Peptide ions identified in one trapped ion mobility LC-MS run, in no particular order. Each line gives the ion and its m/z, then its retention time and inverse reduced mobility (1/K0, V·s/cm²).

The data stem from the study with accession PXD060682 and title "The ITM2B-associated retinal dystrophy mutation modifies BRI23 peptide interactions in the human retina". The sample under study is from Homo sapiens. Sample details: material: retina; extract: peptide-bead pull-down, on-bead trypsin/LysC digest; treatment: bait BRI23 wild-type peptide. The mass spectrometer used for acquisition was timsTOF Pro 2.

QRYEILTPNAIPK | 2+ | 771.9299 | 26.0 min | 1.074
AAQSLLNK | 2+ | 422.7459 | 10.8 min | 0.768
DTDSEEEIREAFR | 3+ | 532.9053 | 24.5 min | 0.824
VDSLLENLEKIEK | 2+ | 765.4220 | 36.3 min | 1.112
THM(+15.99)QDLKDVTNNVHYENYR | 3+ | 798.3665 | 20.3 min | 1.028
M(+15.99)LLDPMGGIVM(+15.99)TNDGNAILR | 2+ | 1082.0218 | 40.3 min | 1.229
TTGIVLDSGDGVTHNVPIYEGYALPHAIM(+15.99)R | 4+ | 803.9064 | 34.5 min | 1.089
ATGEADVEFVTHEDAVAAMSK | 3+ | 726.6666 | 29.9 min | 1.001
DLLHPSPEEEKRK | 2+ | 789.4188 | 10.6 min | 1.053
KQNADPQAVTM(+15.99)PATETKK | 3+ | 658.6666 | 7.4 min | 0.930
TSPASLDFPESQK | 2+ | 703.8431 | 21.8 min | 0.996
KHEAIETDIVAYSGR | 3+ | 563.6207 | 19.6 min | 0.843
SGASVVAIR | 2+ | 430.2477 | 13.9 min | 0.775
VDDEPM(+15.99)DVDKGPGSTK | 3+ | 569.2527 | 11.8 min | 0.829
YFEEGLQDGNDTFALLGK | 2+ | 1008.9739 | 37.2 min | 1.196
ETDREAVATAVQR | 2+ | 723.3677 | 11.0 min | 0.997
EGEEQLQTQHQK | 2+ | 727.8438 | 6.0 min | 1.023
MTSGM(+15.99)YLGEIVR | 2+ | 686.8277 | 28.5 min | 0.978
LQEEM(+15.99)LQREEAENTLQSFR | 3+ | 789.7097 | 30.1 min | 1.030
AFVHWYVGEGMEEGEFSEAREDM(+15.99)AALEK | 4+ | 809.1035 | 37.6 min | 1.030
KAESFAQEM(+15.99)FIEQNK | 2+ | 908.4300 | 28.2 min | 1.103
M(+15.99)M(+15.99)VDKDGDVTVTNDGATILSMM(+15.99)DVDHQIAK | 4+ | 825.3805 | 38.7 min | 1.048
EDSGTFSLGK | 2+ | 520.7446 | 16.6 min | 0.868
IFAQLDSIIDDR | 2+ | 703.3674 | 37.5 min | 1.000
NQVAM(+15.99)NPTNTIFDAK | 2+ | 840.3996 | 29.1 min | 1.095
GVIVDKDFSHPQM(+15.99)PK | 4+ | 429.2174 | 20.2 min | 0.811
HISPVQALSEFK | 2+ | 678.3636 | 31.2 min | 0.981
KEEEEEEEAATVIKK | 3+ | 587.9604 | 12.5 min | 0.863
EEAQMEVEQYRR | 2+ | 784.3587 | 13.7 min | 1.043
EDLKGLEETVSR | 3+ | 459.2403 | 22.6 min | 0.787
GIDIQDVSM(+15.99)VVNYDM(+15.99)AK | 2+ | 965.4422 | 40.5 min | 1.160
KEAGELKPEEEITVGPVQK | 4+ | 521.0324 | 18.9 min | 0.858
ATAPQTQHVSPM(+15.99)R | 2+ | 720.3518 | 8.9 min | 0.985